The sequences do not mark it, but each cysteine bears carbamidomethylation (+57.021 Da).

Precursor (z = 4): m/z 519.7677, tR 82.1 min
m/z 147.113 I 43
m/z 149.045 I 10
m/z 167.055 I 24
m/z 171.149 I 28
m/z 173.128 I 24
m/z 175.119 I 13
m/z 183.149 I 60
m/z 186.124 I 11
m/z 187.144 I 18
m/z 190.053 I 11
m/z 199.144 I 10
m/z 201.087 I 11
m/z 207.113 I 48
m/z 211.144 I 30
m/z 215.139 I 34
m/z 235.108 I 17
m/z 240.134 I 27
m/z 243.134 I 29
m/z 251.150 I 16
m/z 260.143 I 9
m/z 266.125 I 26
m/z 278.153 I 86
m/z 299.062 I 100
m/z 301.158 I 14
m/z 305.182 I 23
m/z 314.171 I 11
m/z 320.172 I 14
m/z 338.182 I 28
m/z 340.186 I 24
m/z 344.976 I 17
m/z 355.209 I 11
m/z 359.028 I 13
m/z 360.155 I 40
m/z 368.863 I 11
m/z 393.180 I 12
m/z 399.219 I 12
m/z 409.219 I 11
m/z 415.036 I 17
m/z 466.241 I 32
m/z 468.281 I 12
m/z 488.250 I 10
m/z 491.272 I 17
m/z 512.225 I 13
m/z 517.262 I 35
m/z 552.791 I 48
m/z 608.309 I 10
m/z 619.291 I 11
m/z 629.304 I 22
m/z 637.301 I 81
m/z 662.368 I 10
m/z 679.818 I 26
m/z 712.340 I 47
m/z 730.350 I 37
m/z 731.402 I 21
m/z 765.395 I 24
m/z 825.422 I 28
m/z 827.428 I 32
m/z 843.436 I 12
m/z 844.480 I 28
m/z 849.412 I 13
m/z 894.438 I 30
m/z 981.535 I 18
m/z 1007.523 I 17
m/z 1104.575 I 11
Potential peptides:
  SLHQYTLEPLEKPFDMK [very high]
Elemental formula: C95H146N22O28S
Calculated mass: 2075.0398 Da
Precursor mass error: +0.9 ppm
Explained intensity: 46%
Bond coverage: 13 of 16
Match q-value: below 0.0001
Observed mass: 2075.042 Da
Order not shown by the fragments: S1-H3, P13-F14
Annotation: 147.113 [y1]; 173.128 [a2]; 260.143 [y2-H2O]; 278.153 [y2]; 320.172 [b3-H2O]; 338.182 [b3]; 340.186 [int. LEP]; 360.155 [int. PFD]; 368.863 [y9^3]; 393.180 [y3]; 466.241 [b4]; 468.281 [int. PLEK]; 488.250 [int. KPFD]; 552.791 [y9^2]; 608.309 [y10-H2O^2]; 619.291 [y5-H2O]; 629.304 [b5]; 637.301 [y5]; 712.340 [b6-H2O]; 730.350 [b6]; 765.395 [y6]; 825.422 [b7-H2O]; 843.436 [b7]; 894.438 [y7]; 1007.523 [y8]; 1104.575 [y9]

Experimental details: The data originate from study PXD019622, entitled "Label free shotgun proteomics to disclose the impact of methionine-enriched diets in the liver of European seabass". Organism: Dicentrarchus labrax. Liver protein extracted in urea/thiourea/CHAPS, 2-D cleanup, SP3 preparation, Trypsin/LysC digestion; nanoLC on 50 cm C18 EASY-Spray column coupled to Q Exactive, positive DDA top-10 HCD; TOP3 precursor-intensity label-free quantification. The sample: material: liver; time: 85 days of feeding. Peptides were generated by digestion with trypsin. Mass spectrometer: Q Exactive.